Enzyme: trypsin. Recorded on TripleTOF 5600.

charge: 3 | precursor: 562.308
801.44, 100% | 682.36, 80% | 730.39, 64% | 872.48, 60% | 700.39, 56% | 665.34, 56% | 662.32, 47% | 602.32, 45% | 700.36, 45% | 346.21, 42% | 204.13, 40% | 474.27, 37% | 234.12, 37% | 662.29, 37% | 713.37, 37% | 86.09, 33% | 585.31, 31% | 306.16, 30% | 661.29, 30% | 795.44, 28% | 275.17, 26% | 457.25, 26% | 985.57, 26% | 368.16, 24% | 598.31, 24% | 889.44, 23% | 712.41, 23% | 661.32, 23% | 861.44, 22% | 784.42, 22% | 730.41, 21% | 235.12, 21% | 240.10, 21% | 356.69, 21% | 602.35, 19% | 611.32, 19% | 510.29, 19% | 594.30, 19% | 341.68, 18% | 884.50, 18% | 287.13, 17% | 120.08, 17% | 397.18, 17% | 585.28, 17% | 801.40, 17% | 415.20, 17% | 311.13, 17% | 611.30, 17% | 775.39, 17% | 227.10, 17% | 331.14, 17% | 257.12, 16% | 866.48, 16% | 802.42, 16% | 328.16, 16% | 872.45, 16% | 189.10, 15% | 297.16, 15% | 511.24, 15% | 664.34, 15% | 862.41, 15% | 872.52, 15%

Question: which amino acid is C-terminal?
K, lysine.

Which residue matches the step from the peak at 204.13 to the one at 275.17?
gap=71.04; residue=alanine (A); residue mass=71.04

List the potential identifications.
QSAQLTALAAQQQAAGK 99%

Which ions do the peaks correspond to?
682.36 → b7-H2O
730.39 → y7
602.32 → y6
700.36 → b7
346.21 → y4
204.13 → y2
474.27 → y5
713.37 → y7-NH3
795.44 → b8-H2O
275.17 → y3
457.25 → y5-NH3
611.32 → b6-H2O
884.50 → b9
287.13 → b3
397.18 → b4-H2O
415.20 → b4
866.48 → b9-H2O
872.45 → y9

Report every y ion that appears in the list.
y2, y3, y4, y5, y6, y7 and y9.